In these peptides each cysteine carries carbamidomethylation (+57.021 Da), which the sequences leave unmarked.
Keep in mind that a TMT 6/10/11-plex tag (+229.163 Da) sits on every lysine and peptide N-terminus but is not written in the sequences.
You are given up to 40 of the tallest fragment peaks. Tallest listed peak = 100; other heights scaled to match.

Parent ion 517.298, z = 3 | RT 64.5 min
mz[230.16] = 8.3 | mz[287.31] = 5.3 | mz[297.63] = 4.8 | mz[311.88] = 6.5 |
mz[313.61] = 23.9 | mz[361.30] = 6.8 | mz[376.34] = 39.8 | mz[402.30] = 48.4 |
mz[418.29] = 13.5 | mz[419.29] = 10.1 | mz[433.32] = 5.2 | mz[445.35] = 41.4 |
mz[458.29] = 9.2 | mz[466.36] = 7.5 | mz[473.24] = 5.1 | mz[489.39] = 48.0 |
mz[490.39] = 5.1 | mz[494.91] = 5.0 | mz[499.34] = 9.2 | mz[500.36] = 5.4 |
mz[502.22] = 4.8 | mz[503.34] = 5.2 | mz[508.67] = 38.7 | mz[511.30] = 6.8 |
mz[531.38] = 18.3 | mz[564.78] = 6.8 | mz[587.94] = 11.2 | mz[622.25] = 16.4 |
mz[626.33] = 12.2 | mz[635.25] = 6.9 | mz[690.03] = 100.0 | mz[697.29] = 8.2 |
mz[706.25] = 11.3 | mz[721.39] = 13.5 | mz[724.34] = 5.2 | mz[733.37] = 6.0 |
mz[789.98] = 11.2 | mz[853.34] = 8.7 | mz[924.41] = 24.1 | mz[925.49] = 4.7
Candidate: FEEAFAHLK
Confidence: near certain
Modifications: only the fixed ones
Explained intensity: 40%
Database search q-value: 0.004
Source protein: U3 small nucleolar RNA-associated protein 6 homolog (Utp6, Q8VCY6)
Neutral mass: 1548.872 Da
Residues the ladder does not order: F1-E3
Assigned peaks: y2 489.39, y1 376.34, b6 924.41, y3 2+ 313.61, b7 2+ 531.38, b5-H2O 2+ 418.29, y3 626.33, b4 706.25, b8 2+ 587.94, y6 2+ 458.29, b5 853.34, y4 697.29, b3 635.25, parent-H2O 3+ 511.30, y2 isotope 490.39, b6 isotope 925.49

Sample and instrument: The sample was prepared from Mus musculus. Sample details: material: liver; strain: Collaborative Cross inbred strains (mixed); mixed: 10 Collaborative Cross mice of both sexes plus pooled reference channel. Protease for the digest: trypsin. The instrument in this experiment was Orbitrap Fusion Lumos; ions were fragmented by CID. MS2 resolution: low (0.5 m/z tolerance).